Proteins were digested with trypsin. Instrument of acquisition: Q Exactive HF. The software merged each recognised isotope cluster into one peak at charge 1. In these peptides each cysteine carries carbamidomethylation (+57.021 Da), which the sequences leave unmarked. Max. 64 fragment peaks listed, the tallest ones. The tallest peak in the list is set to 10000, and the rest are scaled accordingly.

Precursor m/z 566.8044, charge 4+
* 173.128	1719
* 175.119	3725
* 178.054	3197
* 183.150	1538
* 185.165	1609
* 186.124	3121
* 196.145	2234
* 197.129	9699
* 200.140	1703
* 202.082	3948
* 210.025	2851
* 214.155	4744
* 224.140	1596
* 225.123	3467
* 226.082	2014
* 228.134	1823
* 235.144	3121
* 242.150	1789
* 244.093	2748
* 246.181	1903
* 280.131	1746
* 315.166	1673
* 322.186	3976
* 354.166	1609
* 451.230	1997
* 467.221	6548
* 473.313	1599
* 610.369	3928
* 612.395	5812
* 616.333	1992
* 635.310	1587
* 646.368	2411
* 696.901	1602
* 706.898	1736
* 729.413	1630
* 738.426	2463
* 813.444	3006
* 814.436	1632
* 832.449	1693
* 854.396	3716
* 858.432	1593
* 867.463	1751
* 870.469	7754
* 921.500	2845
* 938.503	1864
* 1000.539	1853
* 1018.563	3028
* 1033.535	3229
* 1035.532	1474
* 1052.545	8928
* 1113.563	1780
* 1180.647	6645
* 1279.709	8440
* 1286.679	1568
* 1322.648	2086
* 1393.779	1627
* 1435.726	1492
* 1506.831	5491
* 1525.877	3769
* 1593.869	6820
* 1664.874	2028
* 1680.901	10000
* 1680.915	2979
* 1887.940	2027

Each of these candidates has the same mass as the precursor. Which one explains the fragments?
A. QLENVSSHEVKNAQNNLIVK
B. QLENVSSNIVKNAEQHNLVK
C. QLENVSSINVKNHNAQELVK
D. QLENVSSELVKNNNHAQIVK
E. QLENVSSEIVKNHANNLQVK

B
Per candidate, the matched b and y ions number 5 for A, 14 for B, 10 for C, 5 for D and 5 for E.

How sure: 99%
Explained peaks:
246.181 → y2
473.313 → y4
610.369 → y5
738.426 → y6
867.463 → y7
938.503 → y8
1052.545 → y9
1180.647 → y10
1279.709 → y11
696.901 → y12++
1506.831 → y13
1593.869 → y14
1680.901 → y15
242.150 → b2
1035.532 → y9-NH3
832.449 → y15-NH3++
224.140 → b2-H2O
225.123 → b2-NH3
354.166 → b3-NH3
467.221 → b4-H2O
854.396 → b8-H2O
1887.940 → b17-H2O
214.155 → a2
200.140 → int. NI-CO
202.082 → int. SN
226.082 → int. EN-H2O
228.134 → int. NI
244.093 → int. EN
315.166 → int. SNI